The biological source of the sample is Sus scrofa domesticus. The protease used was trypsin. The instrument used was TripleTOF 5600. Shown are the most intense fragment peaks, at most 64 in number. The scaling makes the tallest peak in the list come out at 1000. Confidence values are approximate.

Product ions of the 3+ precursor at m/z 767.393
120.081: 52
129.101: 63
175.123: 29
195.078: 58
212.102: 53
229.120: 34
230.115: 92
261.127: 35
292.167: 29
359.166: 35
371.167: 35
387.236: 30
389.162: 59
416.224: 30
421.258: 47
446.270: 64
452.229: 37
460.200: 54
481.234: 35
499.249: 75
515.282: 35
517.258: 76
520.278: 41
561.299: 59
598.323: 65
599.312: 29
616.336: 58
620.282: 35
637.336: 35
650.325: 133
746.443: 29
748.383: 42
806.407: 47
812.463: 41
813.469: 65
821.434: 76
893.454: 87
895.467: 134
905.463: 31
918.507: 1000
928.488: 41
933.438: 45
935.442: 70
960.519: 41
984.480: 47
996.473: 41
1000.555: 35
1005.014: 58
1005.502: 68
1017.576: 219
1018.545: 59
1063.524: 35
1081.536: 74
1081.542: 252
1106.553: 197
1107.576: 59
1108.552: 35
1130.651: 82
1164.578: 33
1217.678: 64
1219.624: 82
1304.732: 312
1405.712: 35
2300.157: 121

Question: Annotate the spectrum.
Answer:
mz,ion
446.270,y(4)
561.299,y(5) +D
821.434,y(7) +LM(ox)
984.480,y(8) +Y
1081.536,y(9) +P
1405.712,y(12) +PNL
1005.014,y(17)(2+)
292.167,b(2) +YK
520.278,b(4) +LD
748.383,b(6) +LD
895.467,b(7) +F
1106.553,b(9) +PN
1219.624,b(10) +L
129.101,y(1)-H2O
1063.524,y(9)-H2O
996.473,y(17)-NH3(2+)
387.236,b(3)-H2O
616.336,b(5)-NH3
650.325,b(11)-NH3(2+)
2300.157,precursor
120.081,immonium F

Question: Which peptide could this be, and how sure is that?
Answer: YKLDLDFPNLPYLM(ox)DGKNK
Certainty: 0.99

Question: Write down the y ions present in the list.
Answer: y4, y5, y7, y8, y9, y12 and y17.

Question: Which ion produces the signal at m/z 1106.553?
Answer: m/z 1106.553 is b(9): the first 9 residues (YKLDLDFPN), charge 1+.

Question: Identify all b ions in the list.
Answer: b2, b4, b6, b7, b9 and b10.